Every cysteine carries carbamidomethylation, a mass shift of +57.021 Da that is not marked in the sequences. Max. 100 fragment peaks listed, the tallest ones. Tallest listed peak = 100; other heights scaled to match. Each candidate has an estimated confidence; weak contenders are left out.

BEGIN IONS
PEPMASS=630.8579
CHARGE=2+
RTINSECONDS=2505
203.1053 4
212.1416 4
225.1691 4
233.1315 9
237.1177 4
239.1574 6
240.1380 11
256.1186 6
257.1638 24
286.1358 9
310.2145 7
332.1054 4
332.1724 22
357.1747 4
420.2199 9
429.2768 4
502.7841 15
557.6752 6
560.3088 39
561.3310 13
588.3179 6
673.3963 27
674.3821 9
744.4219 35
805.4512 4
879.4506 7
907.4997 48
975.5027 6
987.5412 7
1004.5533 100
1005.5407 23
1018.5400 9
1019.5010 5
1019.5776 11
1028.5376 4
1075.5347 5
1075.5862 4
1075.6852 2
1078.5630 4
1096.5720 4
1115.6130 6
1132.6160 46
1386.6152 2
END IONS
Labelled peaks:
560.3088,y5
673.3963,y6 +L
744.4219,y7 +A
907.4997,y8 +Y
1004.5533,y9 +P
502.7841,y9++
1075.5862,y10 +A
1132.6160,y11 +G
257.1638,b3 +KGA
588.3179,b6 +PYA
987.5412,y9-NH3
240.1380,b3-NH3
Putative IDs:
* KGAPYALSLANR (secure)
Modified residues: none | Chemical formula: C56H93N17O16 | Mass error: +2.1 ppm | Precursor neutral mass: 1259.701 Da | Stretches of unproven order: S8-R12

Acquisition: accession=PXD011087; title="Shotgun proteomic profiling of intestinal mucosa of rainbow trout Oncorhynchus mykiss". Species of origin: Oncorhynchus mykiss. Experimental condition: material: posterior intestinal mucosa; treatment: Yersinia ruckeri biotype 2 (A7959-11) bath exposure; time: 3 days post exposure; extract: FASP tryptic digest. Proteins were cut into peptides with trypsin. The experiment used TripleTOF 5600 as its mass spectrometer.